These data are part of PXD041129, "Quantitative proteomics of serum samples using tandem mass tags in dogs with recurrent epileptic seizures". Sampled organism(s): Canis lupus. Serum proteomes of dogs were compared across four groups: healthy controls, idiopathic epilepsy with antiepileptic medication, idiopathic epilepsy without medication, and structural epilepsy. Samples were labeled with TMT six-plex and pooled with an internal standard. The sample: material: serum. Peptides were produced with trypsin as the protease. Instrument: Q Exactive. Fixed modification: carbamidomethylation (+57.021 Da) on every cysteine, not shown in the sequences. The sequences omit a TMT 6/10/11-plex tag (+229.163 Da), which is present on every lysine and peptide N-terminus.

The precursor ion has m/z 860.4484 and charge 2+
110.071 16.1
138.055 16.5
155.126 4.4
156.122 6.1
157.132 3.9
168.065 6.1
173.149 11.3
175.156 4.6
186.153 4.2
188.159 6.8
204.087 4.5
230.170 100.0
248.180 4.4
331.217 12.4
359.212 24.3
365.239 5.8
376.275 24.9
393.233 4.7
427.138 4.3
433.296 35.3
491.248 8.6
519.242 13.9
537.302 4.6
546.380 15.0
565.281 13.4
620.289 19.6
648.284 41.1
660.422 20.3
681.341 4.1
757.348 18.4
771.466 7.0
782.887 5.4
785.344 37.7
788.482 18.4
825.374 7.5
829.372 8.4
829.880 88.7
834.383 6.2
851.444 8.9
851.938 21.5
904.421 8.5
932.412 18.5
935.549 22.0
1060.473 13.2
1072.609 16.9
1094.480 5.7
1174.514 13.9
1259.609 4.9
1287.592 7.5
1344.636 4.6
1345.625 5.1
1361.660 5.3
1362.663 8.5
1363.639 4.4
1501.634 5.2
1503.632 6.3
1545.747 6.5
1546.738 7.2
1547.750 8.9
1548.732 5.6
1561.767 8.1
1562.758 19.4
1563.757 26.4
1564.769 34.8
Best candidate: ECEHFQNLGK (almost certain, 99%)
Monoisotopic mass: 1718.8816 Da
Bond coverage: 9 of 9
Taxon: Canis lupus
Neutral mass: 1718.882 Da
Residues whose order the peaks leave open: none
Identified fragments: 376.275 is y1 +K, 433.296 is y2 +G, 546.380 is y3 +L, 660.422 is y4 +N, 788.482 is y5 +Q, 935.549 is y6 +F, 1072.609 is y7 +H, 681.341 is y9^2+ +CE, 359.212 is b1 +E, 519.242 is b2 +C, 648.284 is b3 +E, 785.344 is b4 +H, 932.412 is b5 +F, 1060.473 is b6 +Q, 1174.514 is b7 +N, 1287.592 is b8 +L, 331.217 is a1, 491.248 is a2, 620.289 is a3, 757.348 is a4, 904.421 is a5, 1259.609 is a8, 851.444 is parent-H2O^2+, 851.938 is parent-NH3^2+, 427.138 is int. CEH, 110.071 is immonium H, 230.170 is intact tag